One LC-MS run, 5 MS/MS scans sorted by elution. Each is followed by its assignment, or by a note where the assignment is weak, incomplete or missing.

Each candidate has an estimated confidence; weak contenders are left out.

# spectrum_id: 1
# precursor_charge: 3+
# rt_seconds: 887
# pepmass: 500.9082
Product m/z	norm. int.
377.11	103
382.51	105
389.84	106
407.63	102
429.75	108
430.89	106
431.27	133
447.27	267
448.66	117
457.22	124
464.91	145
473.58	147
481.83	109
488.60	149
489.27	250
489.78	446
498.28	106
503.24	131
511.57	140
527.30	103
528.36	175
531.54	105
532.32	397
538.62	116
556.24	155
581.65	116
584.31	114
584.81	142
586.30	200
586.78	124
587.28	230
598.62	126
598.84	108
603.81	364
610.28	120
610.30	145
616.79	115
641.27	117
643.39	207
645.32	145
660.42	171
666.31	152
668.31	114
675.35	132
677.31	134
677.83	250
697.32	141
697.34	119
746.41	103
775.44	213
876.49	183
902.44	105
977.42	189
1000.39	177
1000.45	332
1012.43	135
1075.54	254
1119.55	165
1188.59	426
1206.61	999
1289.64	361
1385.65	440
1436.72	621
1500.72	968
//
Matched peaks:
* 377.11 = internal-M(+15.99)ND
* 429.75 = y7-H2O++
* 431.27 = y3+
* 489.27 = y8++
* 532.32 = y4+
* 603.81 = y10++
* 643.39 = y5-NH3+
* 645.32 = y11-CH4SO++
* 660.42 = y5+
* 668.31 = y11-H2O++
* 677.31 = y11++
* 775.44 = y6+
* 876.49 = y7+
* 1075.54 = y9-NH3+
* 1188.59 = y10-H2O+
* 1206.61 = y10+
* 1289.64 = y11-CH4SO+
Candidate sequences:
* FM(+15.99)NDTTDKTQKR	99%
Modified residues: oxidation on M2; Theoretical neutral mass: 1499.7038 Da; Cleavages seen: 8 of 11; Precursor neutral mass: 1499.703 Da; Order taken from the database: N3-D4, Q10-R12

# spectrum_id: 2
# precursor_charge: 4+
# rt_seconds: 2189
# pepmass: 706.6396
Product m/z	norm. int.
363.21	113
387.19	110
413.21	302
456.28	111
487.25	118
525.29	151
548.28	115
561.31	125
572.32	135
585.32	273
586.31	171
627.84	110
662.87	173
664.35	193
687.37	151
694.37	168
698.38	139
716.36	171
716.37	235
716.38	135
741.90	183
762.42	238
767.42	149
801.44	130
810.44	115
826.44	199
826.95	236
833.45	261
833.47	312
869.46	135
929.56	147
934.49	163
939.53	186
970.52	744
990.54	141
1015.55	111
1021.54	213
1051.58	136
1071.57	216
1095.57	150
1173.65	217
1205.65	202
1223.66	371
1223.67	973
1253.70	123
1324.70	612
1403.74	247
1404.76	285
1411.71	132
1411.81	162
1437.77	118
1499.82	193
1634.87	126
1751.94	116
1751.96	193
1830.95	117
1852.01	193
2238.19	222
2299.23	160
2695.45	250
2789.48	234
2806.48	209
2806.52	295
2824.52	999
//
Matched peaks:
* 387.19 = b3+
* 413.21 = y3+
* 456.28 = internal-KLDV
* 561.31 = internal-PGVHAV
* 585.32 = b5+
* 586.31 = b10++
* 627.84 = b11-H2O++
* 662.87 = y12++
* 664.35 = b18+++
* 716.37 = b6+
* 741.90 = b13-NH3++
* 762.42 = y6+
* 767.42 = y14-H2O++
* 826.44 = b7-H2O+
* 826.95 = y15++
* 833.47 = y7+
* 869.46 = b16-NH3++
* 939.53 = b8-H2O+
* 970.52 = y8+
* 990.54 = y18++
* 1051.58 = y9-H2O+
* 1205.65 = y11-H2O+
* 1223.66 = y11+
* 1324.70 = y12+
* 1437.77 = y13+
* 1499.82 = b13+
* 1634.87 = y15-H2O+
* 1751.96 = y16+
* 2695.45 = y24+
Candidate sequences:
* KEEVVMKLDVTNLTPGVHAVHIHEK	99%
Modified residues: none; Theoretical neutral mass: 2822.5113 Da; Cleavages seen: 14 of 24; Precursor neutral mass: 2822.529 Da; Order taken from the database: L8-D9, T11-N12, P15-V17, V20-I22, H23-K25

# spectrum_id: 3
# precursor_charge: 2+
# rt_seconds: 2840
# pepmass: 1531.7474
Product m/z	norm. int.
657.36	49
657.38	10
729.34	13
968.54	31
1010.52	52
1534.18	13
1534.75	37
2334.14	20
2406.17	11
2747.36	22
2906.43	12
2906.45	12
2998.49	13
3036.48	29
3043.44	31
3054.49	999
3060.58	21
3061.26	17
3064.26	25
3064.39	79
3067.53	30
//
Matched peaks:
* 657.36 = y6+
* 729.34 = b8+
* 968.54 = y9+
* 1010.52 = b11+
* 2334.14 = y23+
* 2747.36 = y28+
Candidate sequences:
* DISPGSTAPAIPYNYSM(+15.99)GAGGAPTIPLQDGK	60%
Precursor neutral mass: 3061.480 Da

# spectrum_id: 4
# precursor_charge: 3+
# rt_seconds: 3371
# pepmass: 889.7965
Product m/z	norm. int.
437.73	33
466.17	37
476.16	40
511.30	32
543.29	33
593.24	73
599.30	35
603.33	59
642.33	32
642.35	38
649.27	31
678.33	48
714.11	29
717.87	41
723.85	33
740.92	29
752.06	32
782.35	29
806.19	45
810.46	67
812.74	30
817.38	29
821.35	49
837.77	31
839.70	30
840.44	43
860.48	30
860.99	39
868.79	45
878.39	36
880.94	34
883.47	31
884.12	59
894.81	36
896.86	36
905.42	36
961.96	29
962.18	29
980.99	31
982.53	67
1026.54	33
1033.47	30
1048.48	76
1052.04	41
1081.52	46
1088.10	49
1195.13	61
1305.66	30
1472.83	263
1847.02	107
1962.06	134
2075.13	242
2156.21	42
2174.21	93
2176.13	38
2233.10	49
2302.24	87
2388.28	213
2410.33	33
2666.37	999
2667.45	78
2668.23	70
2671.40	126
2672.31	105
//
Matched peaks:
* 476.16 = b4-H2O+
* 593.24 = b5+
* 603.33 = y12++
* 642.33 = b6-CH4SO+
* 810.46 = y16++
* 821.35 = b7+
* 878.39 = b8+
* 884.12 = prec-NH3+++
* 1048.48 = b10+
* 1195.13 = y24++
* 1472.83 = y15+
* 1847.02 = y19+
* 1962.06 = y20+
* 2075.13 = y21+
* 2156.21 = y22-H2O+
* 2174.21 = y22+
* 2302.24 = y23+
Candidate sequences:
* M(+15.99)MSQVLDGAVFPGIQGGPLEHVIAGK	50%
* MM(+15.99)SQVLDGAVFPGIQGGPLEHVIAGK	35%
The doubt is over which residue is modified.
Precursor neutral mass: 2666.368 Da

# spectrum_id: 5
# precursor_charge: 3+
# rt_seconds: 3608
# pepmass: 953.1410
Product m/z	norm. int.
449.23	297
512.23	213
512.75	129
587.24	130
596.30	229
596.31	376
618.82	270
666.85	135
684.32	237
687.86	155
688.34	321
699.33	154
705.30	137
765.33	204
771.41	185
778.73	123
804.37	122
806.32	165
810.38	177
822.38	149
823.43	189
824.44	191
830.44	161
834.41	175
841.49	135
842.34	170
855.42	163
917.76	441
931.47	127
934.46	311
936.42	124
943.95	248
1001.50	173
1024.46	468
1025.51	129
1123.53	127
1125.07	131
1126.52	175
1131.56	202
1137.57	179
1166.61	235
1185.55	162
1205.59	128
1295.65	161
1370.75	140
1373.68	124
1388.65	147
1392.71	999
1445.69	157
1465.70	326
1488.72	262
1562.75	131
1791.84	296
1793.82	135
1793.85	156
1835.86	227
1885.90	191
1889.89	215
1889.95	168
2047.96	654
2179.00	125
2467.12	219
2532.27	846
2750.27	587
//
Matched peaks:
* 449.23 = y4+
* 596.31 = y5+
* 684.32 = internal-PETLEN
* 687.86 = y12-H2O++
* 688.34 = y12-NH3++
* 823.43 = y7+
* 824.44 = y7+ isotope
* 934.46 = y8-H2O+
* 1024.46 = b10+
* 1137.57 = b11+
* 1166.61 = y10+
* 1295.65 = y11+
* 1392.71 = y12+
* 1465.70 = b14+
* 1488.72 = y13-H2O+
* 1562.75 = b15+
* 2467.12 = y23-NH3+
Candidate sequences:
* LFLGSSTGNM(+15.99)LVDNPETLENIFSNTK	90%
Modified residues: oxidation on M10; Theoretical neutral mass: 2856.3851 Da; Cleavages seen: 8 of 25; Precursor neutral mass: 2856.401 Da; Order taken from the database: L1-M10, V12-N14, T17-E19, N20-I21, S23-K26

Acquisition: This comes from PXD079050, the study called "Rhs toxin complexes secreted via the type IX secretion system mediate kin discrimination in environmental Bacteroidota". Sample from Chryseobacterium nematophagum. Sample details: material: culture supernatant (secreted proteins); time: overnight culture; extract: TCA precipitation. Digested with trypsin. Tandem mass spectra were obtained on timsTOF HT.